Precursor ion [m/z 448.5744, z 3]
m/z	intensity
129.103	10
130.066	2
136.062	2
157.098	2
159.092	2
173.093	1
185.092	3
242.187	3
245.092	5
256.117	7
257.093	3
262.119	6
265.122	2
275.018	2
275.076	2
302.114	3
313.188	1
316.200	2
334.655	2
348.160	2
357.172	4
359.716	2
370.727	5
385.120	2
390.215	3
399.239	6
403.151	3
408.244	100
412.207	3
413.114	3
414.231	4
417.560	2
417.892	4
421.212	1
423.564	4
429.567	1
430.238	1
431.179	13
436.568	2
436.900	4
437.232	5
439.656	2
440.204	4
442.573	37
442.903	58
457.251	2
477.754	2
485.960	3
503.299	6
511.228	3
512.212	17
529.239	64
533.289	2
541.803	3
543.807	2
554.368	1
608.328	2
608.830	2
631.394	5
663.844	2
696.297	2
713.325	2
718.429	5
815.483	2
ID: QERDPSKIKWG (very strong)
Modified residues: none
Molecular formula: C59H94N18O18
Calculated mass: 1342.6993 Da
Precursor mass error: +1.5 ppm
Organism: Homo sapiens
Observed mass: 1342.701 Da
Order taken from the database: R3-D4, W10-G11
Peak identities:
- 157.098: internal PS-CO
- 159.092: Imm-W
- 185.092: internal PS
- 242.187: internal KI
- 256.117: b4-H2O²⁺
- 262.119: y2
- 265.122: b4²⁺
- 313.188: internal PSK
- 316.200: y5²⁺
- 348.160: b6-H2O²⁺
- 359.716: y6²⁺
- 390.215: y3
- 399.239: y7-H2O²⁺
- 408.244: y7²⁺
- 412.207: b7-H2O²⁺
- 421.212: b7²⁺
- 442.573: prec-H2O³⁺
- 442.903: prec-NH3³⁺
- 477.754: b8²⁺
- 503.299: y4
- 511.228: b4-H2O
- 512.212: b4-NH3
- 529.239: b4
- 533.289: b9-NH3²⁺
- 541.803: b9²⁺
- 543.807: y9²⁺
- 554.368: internal PSKIK
- 608.328: y10²⁺
- 608.830: y10²⁺ iso1
- 631.394: y5
- 696.297: b6-NH3
- 713.325: b6
- 718.429: y6
- 815.483: y7

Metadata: The sample was taken from Homo sapiens. Conditions of this sample: strain: A375; material: melanoma cells; extract: MHC class I immunopeptides (mild acid elution); method: Orbitrap Astral, data dependent acquisition. Take into account that no protease digestion was applied to these peptides. Fragmentation: HCD.